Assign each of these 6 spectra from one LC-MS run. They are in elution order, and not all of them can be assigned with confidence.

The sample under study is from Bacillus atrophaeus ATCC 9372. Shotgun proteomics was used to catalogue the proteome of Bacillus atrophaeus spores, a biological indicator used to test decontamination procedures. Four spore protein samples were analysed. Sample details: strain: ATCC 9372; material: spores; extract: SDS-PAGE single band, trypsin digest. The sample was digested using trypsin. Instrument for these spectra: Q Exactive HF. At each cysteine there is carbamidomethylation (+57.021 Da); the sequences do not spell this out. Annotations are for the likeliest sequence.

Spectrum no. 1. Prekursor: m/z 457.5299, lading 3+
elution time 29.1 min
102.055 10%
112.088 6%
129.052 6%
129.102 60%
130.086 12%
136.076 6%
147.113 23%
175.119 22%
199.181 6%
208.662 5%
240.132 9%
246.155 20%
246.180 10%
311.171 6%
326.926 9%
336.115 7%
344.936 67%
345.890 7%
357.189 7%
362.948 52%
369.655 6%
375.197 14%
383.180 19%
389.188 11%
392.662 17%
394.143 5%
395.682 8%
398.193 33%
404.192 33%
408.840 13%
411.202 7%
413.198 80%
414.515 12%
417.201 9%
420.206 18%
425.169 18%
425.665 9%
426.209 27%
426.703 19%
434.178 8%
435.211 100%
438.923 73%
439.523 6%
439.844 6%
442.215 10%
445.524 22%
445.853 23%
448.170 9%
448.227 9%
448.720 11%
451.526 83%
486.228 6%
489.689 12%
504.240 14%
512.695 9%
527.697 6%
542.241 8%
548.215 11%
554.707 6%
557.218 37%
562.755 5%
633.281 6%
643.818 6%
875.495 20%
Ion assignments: 175.119 (y1 +R) | 246.155 (y2 +A) | 375.197 (y3 +E) | 504.240 (y4 +E) | 336.115 (y5(2+) +E(ca)) | 392.662 (y6(2+) +I) | 557.218 (y9(2+) +AEE) | 414.515 (y10(3+) +K) | 434.178 (b7(2+)) | 357.189 (y3-18) | 486.228 (y4-18) | 448.170 (y7-18(2+)) | 512.695 (y8-18(2+)) | 548.215 (y9-18(2+)) | 240.132 (b2-18) | 311.171 (b3-18) | 425.169 (b7-18(2+)) | 425.665 (b7-17(2+)) | 489.689 (b8-18(2+)) | 554.707 (b9-17(2+)) | 102.055 (a1) | 451.526 (parent-18(3+)) | 112.088 (R-17 immonium)
Peptide matches:
- EKAEEIEEEAR, carrying a calcium ion in place of two protons (+37.947 Da) at an undetermined site - 90%

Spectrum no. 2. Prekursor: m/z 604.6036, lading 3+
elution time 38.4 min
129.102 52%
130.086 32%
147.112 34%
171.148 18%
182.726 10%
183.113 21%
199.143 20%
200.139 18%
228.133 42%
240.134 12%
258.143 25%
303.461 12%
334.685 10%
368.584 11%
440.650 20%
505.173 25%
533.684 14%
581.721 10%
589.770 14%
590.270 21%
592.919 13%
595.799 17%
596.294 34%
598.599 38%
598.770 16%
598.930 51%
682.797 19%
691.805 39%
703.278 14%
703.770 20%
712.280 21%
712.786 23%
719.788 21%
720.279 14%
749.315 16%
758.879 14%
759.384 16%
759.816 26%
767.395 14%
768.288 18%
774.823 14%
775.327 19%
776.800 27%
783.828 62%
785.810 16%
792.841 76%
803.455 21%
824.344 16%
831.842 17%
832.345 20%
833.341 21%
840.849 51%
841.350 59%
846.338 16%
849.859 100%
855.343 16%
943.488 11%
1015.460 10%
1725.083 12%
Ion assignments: 147.112 (y1 +K) | 803.455 (y8) | 598.770 (y11(2+) +PE(ca)E) | 691.805 (y13(2+) +GE) | 749.315 (y14(2+) +D) | 792.841 (y15(2+) +S) | 849.859 (y16(2+) +N) | 228.133 (b2 +IN) | 712.280 (b14(2+)) | 833.341 (b16(2+) +IE) | 129.102 (y1-18) | 130.086 (y1-17) | 258.143 (y2-18) | 589.770 (y11-18(2+)) | 590.270 (y11-17(2+)) | 682.797 (y13-18(2+)) | 783.828 (y15-18(2+)) | 840.849 (y16-18(2+)) | 841.350 (y16-17(2+)) | 703.278 (b14-18(2+)) | 703.770 (b14-17(2+)) | 759.816 (b15-18(2+)) | 824.344 (b16-18(2+)) | 200.139 (a2) | 598.599 (parent-18(3+)) | 598.930 (parent-17(3+)) | 712.786 (b14(2+) 13C)
Peptide matches:
- INSDGEPEEGAASKIEK plus a calcium ion in place of two protons (+37.947 Da), site not determined - 90%

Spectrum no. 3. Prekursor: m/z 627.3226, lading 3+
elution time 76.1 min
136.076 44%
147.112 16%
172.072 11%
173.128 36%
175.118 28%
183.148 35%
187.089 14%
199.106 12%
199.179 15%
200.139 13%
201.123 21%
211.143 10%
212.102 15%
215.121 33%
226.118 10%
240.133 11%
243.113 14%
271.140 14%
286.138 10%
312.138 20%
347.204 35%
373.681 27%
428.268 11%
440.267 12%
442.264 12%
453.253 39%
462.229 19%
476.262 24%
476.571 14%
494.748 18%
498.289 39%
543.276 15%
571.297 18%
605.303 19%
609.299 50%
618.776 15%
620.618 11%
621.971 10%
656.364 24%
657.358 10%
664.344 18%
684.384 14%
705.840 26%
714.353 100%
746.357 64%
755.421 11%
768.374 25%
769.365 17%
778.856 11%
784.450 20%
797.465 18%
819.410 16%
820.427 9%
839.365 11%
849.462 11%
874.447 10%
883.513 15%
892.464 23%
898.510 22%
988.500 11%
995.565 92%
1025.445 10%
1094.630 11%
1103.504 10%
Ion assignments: no ion series assigned
Peptide matches: none found

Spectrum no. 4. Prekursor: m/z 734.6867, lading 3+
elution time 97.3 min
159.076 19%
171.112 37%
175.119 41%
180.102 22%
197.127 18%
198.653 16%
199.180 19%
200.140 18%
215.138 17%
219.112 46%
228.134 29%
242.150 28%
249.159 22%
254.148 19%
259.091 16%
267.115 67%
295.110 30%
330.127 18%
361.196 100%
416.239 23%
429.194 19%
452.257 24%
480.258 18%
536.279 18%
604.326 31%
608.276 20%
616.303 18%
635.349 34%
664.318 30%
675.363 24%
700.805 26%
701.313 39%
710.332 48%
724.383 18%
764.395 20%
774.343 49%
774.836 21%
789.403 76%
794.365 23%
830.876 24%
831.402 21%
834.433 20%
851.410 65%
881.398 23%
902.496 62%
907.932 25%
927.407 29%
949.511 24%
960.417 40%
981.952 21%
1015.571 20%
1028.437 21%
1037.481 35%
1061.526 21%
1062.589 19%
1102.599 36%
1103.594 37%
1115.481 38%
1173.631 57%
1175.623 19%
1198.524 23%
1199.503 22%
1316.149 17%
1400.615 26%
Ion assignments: 175.119 (y1 +R) | 927.407 (y8) | 1028.437 (y9 +T) | 1115.481 (y10 +S) | 1400.615 (y13 +GEV) | 700.805 (y13(2+)) | 774.343 (y14(2+) +F) | 830.876 (y15(2+) +I) | 171.112 (b2 +VA) | 429.194 (b4 +EE) | 701.313 (y13(2+) 13C)
Peptide matches:
- VAEEIIFGEVSTGAHN(-nh3)DFQR - 30%
- VAEEIIFGEVSTGAHNDFQ(-nh3)R - 5%

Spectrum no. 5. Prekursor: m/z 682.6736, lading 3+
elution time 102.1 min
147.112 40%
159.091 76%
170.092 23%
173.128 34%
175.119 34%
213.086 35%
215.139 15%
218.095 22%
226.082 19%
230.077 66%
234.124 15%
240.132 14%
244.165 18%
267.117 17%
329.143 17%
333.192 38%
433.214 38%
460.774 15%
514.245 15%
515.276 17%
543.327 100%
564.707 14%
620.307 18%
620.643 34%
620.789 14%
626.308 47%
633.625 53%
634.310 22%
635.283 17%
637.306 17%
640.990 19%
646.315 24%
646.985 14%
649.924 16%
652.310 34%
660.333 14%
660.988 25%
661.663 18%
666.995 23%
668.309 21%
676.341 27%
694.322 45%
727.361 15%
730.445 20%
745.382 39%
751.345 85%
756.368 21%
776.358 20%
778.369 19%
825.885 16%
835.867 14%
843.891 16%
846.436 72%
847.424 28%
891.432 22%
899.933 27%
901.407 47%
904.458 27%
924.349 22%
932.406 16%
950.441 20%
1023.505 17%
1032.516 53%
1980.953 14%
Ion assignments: 147.112 (y1 +K) | 333.192 (y2 +W) | 543.327 (y4 +PL) | 745.382 (y6 +SD) | 846.436 (y7 +T) | 1032.516 (y8 +W) | 230.077 (b2 +DN) | 329.143 (b3 +V) | 694.322 (b11(2+)) | 159.091 (W immonium)
Peptide matches:
- DNVKWQNQWTSDPLWK as its M+1 isotope - 90%

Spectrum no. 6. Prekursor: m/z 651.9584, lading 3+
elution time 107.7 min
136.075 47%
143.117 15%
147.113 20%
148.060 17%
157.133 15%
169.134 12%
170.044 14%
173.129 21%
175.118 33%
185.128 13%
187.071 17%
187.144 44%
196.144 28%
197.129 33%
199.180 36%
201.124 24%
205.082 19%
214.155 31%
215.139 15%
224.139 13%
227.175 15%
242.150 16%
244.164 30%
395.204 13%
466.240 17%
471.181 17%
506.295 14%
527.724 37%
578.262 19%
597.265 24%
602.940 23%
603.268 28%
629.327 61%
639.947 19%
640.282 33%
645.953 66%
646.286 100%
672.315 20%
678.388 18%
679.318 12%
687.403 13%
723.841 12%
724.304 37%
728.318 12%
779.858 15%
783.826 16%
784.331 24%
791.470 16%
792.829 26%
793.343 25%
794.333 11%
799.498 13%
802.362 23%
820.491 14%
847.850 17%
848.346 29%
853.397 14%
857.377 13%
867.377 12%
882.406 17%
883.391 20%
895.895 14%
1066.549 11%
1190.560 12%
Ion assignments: 148.060 (y1 +E) | 205.082 (y2 +G) | 792.829 (y13(2+)) | 242.150 (b2 +QL) | 187.071 (y2-18) | 783.826 (y13-18(2+)) | 847.850 (y14-18(2+)) | 848.346 (y14-17(2+)) | 224.139 (b2-18) | 882.406 (b7-18) | 883.391 (b7-17) | 802.362 (b13-17(2+)) | 214.155 (a2) | 645.953 (parent-18(3+)) | 646.286 (parent-17(3+)) | 136.075 (Y immonium) | 784.331 (y13-18(2+) 13C)
Peptide matches:
- QLQHTYEIPVLMEEGE + a calcium ion in place of two protons (+37.947 Da) (site open) - 30%